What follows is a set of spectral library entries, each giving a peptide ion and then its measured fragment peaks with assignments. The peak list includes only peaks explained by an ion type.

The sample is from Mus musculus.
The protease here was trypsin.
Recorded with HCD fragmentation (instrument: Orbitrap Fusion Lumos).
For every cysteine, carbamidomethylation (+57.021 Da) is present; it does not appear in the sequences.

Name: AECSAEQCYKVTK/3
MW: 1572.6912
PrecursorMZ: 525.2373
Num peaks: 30
129.102 51 y1-H2O
130.086 15 y1-NH3
131.082 6 internal-SA-CO
133.043 40 immonium C(cam)
136.076 10 immonium Y
147.113 32 y1
159.076 13 internal-SA
173.092 100 a2
201.087 69 b2
220.075 10 internal-CS-CO
248.069 17 internal-CS
248.160 34 y2
301.097 14 internal-CSA-H2O
319.108 14 internal-CSA
347.229 16 y3
455.232 9 y7-NH3²⁺
475.327 12 y4
519.257 28 y8-H2O²⁺
528.267 22 y8²⁺
563.781 40 y9²⁺
598.295 9 y10-H2O²⁺
607.296 53 y10²⁺
678.313 11 y11-H2O²⁺
678.807 23 y11-NH3²⁺
687.314 99 y11²⁺
742.832 18 y12-H2O²⁺
751.832 12 y12²⁺
798.417 25 y6
926.477 23 y7
1055.524 19 y8
P(correct): 99%

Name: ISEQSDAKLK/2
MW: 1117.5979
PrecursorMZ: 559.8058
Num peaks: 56
129.102 14 y1-H2O
130.086 5 y1-NH3
147.113 15 y1
173.128 28 a2
183.113 11 b2-H2O
189.087 8 internal-SE-CO
199.071 6 internal-SE-H2O
200.139 3 internal-AK
201.123 32 b2
217.082 14 internal-SE
240.098 8 internal-EQ-H2O
242.186 2 y2-H2O
258.108 6 internal-EQ
260.197 13 y2
312.155 18 b3-H2O
327.130 3 internal-SEQ-H2O
330.165 3 b3
331.198 2 y6²⁺
345.140 8 internal-SEQ
370.281 1 y3-H2O
386.222 5 y7-H2O²⁺
386.715 8 y7-NH3²⁺
388.292 9 y3
395.227 8 y7²⁺
428.249 2 internal-DAKL
430.227 1 a4
432.173 1 internal-SEQS
450.743 36 y8-H2O²⁺
458.226 4 b4
459.329 19 y4
459.748 16 y8²⁺
494.258 7 y9-H2O²⁺
494.754 7 y9-NH3²⁺
503.264 81 y9²⁺
545.258 2 b5
550.803 12 prec-H2O²⁺
574.356 14 y5
642.276 1 b6-H2O
660.282 2 b6
661.388 58 y6
713.312 1 b7-H2O
731.318 2 b7
771.437 8 y7-H2O
772.419 24 y7-NH3
789.447 46 y7
841.409 3 b8-H2O
842.395 2 b8-NH3
859.416 13 b8
900.479 10 y8-H2O
918.490 60 y8
944.501 1 a9
954.484 2 b9-H2O
972.500 8 b9
987.512 7 y9-H2O
988.502 10 y9-NH3
1005.521 100 y9
P(correct): 99%

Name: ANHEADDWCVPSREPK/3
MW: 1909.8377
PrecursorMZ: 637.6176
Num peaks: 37
129.102 8 y1-H2O
130.086 2 y1-NH3
133.043 12 immonium C(cam)
147.113 3 y1
159.092 15 immonium W
226.155 3 y2-H2O
244.165 15 y2
267.110 4 internal-HE
305.137 4 b3-H2O
306.120 2 b3-NH3
323.146 5 b3
341.194 4 internal-PSR
357.202 15 y6²⁺
452.190 7 b4
470.237 6 internal-PSRE
523.227 2 b5
550.196 4 b9²⁺
575.925 5 y14³⁺
579.793 6 y9²⁺
616.342 5 y5
631.948 5 prec-NH3³⁺
695.385 6 y6-H2O
696.374 5 y6-NH3
713.394 100 y6
730.340 6 y12²⁺
736.253 3 b7-NH3
753.278 16 b7
794.860 5 y13²⁺
812.463 16 y7
834.351 3 b14²⁺
863.388 3 y14²⁺
911.362 3 a8
922.339 3 b8-NH3
939.358 11 b8
1071.402 3 a9
1082.370 3 b9-NH3
1099.383 8 b9
P(correct): 99%

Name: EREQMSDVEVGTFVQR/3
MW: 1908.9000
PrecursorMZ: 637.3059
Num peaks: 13
120.081 9 immonium F
175.118 37 y1
303.176 9 y2
389.146 11 internal-EQM
402.243 11 y3
438.685 15 b7²⁺
650.362 20 y5
707.384 100 y6
806.450 49 y7
876.343 68 b7
935.488 20 y8
975.424 29 b8
1104.461 54 b9
P(correct): 99%